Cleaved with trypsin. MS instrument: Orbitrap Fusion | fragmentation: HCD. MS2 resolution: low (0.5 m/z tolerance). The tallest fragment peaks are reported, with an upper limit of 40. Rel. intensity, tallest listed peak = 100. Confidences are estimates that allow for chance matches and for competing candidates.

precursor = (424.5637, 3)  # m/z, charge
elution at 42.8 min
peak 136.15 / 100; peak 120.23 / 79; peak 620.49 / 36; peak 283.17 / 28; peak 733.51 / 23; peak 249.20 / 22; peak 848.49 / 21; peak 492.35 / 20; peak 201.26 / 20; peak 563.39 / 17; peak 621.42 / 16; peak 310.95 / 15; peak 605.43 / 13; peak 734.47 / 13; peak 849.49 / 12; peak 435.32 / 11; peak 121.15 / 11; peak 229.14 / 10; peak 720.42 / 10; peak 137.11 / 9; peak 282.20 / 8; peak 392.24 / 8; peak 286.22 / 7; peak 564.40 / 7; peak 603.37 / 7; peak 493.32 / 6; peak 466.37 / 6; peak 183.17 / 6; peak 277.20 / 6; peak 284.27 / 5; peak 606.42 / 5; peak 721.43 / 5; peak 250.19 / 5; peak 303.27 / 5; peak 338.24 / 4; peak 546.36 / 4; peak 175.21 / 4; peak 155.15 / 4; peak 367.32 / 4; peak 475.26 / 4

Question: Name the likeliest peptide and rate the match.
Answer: FYLDLGPYRK, probability 0.99

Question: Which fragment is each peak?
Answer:
136.15	immonium Y
120.23	immonium F
620.49	y5
283.17	a2
733.51	y6
848.49	y7
563.39	y4
621.42	y5 iso1
310.95	y5²⁺
734.47	y6 iso1
849.49	y7 iso1
282.20	y4²⁺
286.22	y2-NH3
564.40	y4 iso1
603.37	y5-NH3
466.37	y3
303.27	y2
546.36	y4-NH3
367.32	y6²⁺

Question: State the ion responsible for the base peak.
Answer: m/z 136.15 represents immonium Y, namely the immonium ion of tyrosine.

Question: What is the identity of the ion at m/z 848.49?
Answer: m/z 848.49 represents y7, namely the last 7 residues (DLGPYRK), charge 1+.

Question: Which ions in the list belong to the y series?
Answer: y2, y3, y4, y5, y6 and y7.